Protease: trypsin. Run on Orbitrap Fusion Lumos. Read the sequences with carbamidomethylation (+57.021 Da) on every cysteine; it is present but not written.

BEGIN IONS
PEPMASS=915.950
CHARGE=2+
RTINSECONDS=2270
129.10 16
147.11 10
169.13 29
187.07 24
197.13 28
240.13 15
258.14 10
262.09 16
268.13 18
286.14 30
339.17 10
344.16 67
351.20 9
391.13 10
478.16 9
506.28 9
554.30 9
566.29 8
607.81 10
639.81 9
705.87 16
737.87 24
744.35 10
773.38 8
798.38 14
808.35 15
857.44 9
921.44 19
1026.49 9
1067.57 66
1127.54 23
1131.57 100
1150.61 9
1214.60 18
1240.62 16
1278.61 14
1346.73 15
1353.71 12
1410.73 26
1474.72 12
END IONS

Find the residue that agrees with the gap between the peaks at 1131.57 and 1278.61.
Observed difference: 147.04. Matching residue: methionine (M) with oxidation. Residue mass: 147.04.

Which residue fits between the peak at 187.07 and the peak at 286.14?
Subtraction gives 99.07, which matches the residue mass of valine (V) (99.07).

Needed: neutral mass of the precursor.
Evaluating 2 × (m/z − 1.00728) gives 1829.885 Da.

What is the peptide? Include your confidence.
#1 EGVAPVM(+15.99)PLLNEM(+15.99)EAAK	very high, 99%

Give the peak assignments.
y1-18	129.10
y1	147.11
b2	187.07
a3	258.14
b3-18	268.13
b3	286.14
b4-18	339.17
PVM(+15.99) internal	344.16
PVM(+15.99)PL internal	554.30
y10^2+	566.29
y11-64^2+	607.81
y11^2+	639.81
y13-64^2+	705.87
y13^2+	737.87
y7-64	744.35
y14^2+	773.38
y7	808.35
y8-64	857.44
y8	921.44
y10-64	1067.57
y10	1131.57
y11-64	1214.60
y11	1278.61
y13-64	1410.73
y13	1474.72
Likely also present: NM(+15.99)ESLLTEVYEACKK [z=2] - b2 262.09, b3 391.13, b4 478.16, y4 506.28, y6 798.38, y8 1026.49, y9 1127.54, y10 1240.62, y11 1353.71